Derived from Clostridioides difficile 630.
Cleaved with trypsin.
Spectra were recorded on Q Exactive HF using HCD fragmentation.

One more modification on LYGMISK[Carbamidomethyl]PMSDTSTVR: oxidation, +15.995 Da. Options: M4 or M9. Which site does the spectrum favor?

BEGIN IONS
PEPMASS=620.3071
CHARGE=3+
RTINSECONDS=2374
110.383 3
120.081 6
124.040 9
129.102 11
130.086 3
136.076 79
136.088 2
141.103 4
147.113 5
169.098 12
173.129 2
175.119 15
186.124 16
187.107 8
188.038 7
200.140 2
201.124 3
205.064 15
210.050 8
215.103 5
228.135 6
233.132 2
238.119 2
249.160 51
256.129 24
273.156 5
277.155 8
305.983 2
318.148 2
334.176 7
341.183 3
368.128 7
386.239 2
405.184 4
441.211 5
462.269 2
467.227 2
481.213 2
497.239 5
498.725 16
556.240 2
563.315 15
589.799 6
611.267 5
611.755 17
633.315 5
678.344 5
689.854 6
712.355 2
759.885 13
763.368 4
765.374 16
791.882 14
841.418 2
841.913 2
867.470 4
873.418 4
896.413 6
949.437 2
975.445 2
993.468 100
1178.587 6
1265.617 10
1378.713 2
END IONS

There is a fit between y9 at 993.468, y10 at 1178.587 and y11 at 1265.617 and M4, and none between y9 at 993.468, y10 at 1178.587 and y11 at 1265.617 and M9. M4 carries the modification: LYGM[Oxidation]ISK[Carbamidomethyl]PMSDTSTVR.

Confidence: 90%
Fragment matches:
* 993.468 = y9
* 136.076 = imm Y
* 249.160 = a2
* 765.374 = y7
* 563.315 = y5
* 205.064 = int(GM[Oxidation])
* 175.119 = y1
* 791.882 = y14++
* 759.885 = y14-CH4SO++
* 1265.617 = y11
* 277.155 = b2
* 334.176 = b3
* 368.128 = int(YGM[Oxidation])
* 1178.587 = y10
* 689.854 = y12++
* 896.413 = y8
* 589.799 = y10++
* 633.315 = y11++
* 497.239 = y9++
* 273.156 = y5-H2O++
* 678.344 = y6
* 763.368 = y13++
* 873.418 = y15++
* 405.184 = int(GM[Oxidation]IS)
* 201.124 = int(IS)
* 318.148 = int(GM[Oxidation]I)
* 841.913 = y15-CH4SO++ isotope
* 462.269 = y4
* 173.129 = int(IS-CO)
* 481.213 = b4
* 841.418 = y15-CH4SO++
* 1378.713 = y12
* 386.239 = int(ISK[Carbamidomethyl])